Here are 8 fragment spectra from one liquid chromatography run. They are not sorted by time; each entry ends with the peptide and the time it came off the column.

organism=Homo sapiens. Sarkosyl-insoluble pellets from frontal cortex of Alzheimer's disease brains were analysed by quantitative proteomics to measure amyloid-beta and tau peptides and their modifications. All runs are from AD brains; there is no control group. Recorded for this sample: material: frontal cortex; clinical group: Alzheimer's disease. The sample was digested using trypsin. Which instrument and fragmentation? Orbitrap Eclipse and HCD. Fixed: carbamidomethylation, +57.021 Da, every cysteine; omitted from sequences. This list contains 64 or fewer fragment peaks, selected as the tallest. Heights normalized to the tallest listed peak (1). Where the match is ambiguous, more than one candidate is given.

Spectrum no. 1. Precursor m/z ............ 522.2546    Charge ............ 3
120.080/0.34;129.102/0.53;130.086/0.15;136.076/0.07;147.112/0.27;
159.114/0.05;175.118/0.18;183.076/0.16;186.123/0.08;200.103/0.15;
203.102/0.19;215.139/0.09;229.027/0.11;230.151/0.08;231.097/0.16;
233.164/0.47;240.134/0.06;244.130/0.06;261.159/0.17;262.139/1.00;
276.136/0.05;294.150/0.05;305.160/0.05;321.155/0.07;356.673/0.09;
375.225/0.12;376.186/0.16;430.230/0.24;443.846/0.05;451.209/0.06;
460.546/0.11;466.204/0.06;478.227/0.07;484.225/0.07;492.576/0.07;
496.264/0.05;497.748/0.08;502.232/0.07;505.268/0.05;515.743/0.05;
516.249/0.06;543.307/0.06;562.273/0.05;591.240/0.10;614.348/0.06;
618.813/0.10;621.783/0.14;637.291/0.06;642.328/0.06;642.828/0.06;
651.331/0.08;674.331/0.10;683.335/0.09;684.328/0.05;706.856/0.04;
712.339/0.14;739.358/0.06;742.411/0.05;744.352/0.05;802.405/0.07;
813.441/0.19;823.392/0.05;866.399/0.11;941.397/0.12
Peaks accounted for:
y1 +K 147.112
y2 +M(ox) 294.150
y5 +DDL 637.291
y7 +TQ 866.399
y8 2+ +K 497.748
y9 2+ +E 562.273
y10 2+ +L 618.813
y11 2+ +E 683.335
b2 +AQ 200.103
y1-H2O 129.102
y1-NH3 130.086
y2-CH4SO 230.151
y2-H2O 276.136
y11-CH4SO 2+ 651.331
y11-H2O 2+ 674.331
b2-NH3 183.076
precursor-H2O 3+ 516.249
Best hit: AQELEKTQDDLM(ox)K
Probability: 0.99
RT (min): 29.5

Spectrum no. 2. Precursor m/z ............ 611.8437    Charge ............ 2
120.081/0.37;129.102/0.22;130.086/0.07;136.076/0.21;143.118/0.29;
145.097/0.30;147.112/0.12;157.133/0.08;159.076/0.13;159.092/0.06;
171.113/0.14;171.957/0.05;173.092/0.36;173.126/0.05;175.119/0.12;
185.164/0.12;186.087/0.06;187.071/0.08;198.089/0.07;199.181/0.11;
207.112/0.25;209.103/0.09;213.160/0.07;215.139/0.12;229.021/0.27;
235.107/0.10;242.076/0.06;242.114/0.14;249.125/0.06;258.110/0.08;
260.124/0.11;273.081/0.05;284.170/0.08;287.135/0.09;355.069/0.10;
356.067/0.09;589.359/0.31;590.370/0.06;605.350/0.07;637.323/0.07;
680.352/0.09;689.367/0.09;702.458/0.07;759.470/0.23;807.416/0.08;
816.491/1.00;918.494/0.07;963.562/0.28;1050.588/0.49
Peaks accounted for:
y1 +R 175.119
y7 759.470
y8 +G 816.491
y9 +F 963.562
y10 +S 1050.588
b2 +TA 173.092
b3 +S 260.124
b3-H2O 242.114
a2 145.097
internal GI-CO 143.118
internal AS 159.076
internal GI 171.113
internal VL-CO 185.164
internal SF-CO 207.112
internal VL 213.160
internal IT 215.139
internal SF 235.107
imm(F) 120.081
Best hit: TASFGGITVLTR
Probability: 0.99
RT (min): 74.8

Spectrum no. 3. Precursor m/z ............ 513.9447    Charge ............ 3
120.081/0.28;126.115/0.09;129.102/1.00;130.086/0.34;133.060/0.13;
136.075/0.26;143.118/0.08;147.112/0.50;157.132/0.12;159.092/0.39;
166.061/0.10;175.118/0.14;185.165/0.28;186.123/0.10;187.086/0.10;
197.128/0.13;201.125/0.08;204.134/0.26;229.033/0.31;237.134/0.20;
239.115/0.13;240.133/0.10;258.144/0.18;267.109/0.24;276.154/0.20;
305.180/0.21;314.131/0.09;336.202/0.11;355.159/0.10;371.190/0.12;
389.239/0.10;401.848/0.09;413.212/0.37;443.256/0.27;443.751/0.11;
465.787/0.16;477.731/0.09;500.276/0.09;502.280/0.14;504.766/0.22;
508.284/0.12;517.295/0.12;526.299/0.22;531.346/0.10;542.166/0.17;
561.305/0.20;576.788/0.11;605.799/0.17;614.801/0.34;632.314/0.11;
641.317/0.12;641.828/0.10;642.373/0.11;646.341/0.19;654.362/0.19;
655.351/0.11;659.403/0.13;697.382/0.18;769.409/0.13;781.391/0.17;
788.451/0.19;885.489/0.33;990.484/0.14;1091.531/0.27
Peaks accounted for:
y1 +K 147.112
y2 +E 276.154
y3 +L 389.239
y4 +Q 517.295
y5 +E 646.341
y8 +ACI 990.484
y9 +T 1091.531
y10 2+ +H 614.801
b7 781.391
y1-H2O 129.102
y1-NH3 130.086
y2-H2O 258.144
y4-NH3 500.276
y10-H2O 2+ 605.799
a2 185.165
internal VVH 336.202
internal IEQ 371.190
Best hit: IVVHTACIEQLEK
Probability: 0.99
RT (min): 52.3

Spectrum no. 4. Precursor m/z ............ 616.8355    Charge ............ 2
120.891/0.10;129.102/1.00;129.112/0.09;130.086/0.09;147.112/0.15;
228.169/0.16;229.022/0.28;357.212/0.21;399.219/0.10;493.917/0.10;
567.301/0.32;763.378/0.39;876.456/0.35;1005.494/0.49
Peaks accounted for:
y1 +K 147.112
y7 763.378
y8 +L 876.456
y9 +E 1005.494
y10 2+ +K 567.301
b2 +VK 228.169
b3 +E 357.212
y1-H2O 129.102
y1-NH3 130.086
Best hit: VKELGGCDKVK
Probability: 0.99
RT (min): 19.0

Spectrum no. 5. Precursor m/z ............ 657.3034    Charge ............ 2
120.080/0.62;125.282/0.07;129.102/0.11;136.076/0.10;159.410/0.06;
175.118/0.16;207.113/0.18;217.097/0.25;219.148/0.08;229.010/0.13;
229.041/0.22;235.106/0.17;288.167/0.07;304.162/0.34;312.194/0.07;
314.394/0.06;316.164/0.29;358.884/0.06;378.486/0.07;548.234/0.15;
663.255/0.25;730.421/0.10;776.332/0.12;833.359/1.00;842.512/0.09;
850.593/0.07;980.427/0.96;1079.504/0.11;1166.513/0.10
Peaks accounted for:
y1 +R 175.118
y2 +E 304.162
y4 +ED 548.234
y5 +D 663.255
y6 +I 776.332
y7 +G 833.359
y8 +F 980.427
y9 +V 1079.504
y10 +S 1166.513
b2 +FS 235.106
b2-H2O 217.097
b3-H2O 316.164
a2 207.113
imm(F) 120.080
Best hit: FSVFGIDEDER
Probability: 0.99
RT (min): 82.0

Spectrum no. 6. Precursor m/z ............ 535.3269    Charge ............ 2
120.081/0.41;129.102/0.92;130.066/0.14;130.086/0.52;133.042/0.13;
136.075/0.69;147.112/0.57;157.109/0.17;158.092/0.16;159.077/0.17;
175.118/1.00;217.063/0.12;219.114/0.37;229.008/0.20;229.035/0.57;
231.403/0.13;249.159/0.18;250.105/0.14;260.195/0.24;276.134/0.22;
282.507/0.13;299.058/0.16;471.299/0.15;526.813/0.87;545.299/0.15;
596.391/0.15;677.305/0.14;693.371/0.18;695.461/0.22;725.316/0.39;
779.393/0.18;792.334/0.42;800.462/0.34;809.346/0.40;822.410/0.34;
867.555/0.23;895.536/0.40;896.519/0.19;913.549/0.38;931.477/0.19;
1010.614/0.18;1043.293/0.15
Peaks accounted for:
y1 +R 175.118
y5 545.299
y8 +AAI 800.462
y9 +L 913.549
b6 596.391
b7 +V 695.461
b9 +AE 895.536
y1-H2O 157.109
y1-NH3 158.092
y9-NH3 896.519
precursor-NH3 2+ 526.813
Best hit: RLAAIAVAER
Probability: 0.99
RT (min): 36.8

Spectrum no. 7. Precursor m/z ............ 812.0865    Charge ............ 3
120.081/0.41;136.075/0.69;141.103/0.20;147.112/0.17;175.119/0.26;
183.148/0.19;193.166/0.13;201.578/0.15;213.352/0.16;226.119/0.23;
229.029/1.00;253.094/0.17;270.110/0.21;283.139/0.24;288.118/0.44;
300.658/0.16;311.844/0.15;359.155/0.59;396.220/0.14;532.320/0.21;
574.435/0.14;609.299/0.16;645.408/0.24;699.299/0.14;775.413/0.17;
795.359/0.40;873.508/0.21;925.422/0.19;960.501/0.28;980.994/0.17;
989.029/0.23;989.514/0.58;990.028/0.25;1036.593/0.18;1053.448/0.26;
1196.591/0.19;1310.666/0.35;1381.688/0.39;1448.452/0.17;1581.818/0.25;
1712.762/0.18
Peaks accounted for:
y1 +R 175.119
y5 532.320
y6 +L 645.408
y8 +EV 873.508
y9 +Y 1036.593
y10 +C 1196.591
y11 +N 1310.666
y12 +A 1381.688
y14 +SL 1581.818
y17 2+ +PQL 960.501
y18 2+ +G 989.029
b3 +ATD 288.118
b4 +A 359.155
b3-H2O 270.110
internal PQ 226.119
internal GPQ 283.139
imm(Y) 136.075
Best hit: ATDAVGPQLSLANCYEVLSAAKR
Probability: 0.99
RT (min): 83.1

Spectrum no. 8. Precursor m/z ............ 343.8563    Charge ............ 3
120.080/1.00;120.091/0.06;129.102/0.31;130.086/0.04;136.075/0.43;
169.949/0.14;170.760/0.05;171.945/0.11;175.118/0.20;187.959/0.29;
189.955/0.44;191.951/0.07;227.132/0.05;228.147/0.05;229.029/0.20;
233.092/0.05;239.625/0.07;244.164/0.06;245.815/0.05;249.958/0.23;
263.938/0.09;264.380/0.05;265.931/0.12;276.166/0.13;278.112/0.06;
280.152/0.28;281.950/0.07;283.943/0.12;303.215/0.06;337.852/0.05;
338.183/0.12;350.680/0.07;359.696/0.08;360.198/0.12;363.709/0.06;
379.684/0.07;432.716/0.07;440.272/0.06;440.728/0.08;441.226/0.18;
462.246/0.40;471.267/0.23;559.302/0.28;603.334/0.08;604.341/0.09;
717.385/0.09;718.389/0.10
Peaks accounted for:
y1 +R 175.118
y2 +T 276.166
y3 +W 462.246
y4 +P 559.302
y4 2+ 280.152
b2 +RA 228.147
b4 +DK 471.267
b4-H2O 2+ 227.132
precursor-H2O 3+ 337.852
precursor-NH3 3+ 338.183
Best hit: RADKPWTR
Probability: 0.99
RT (min): 19.2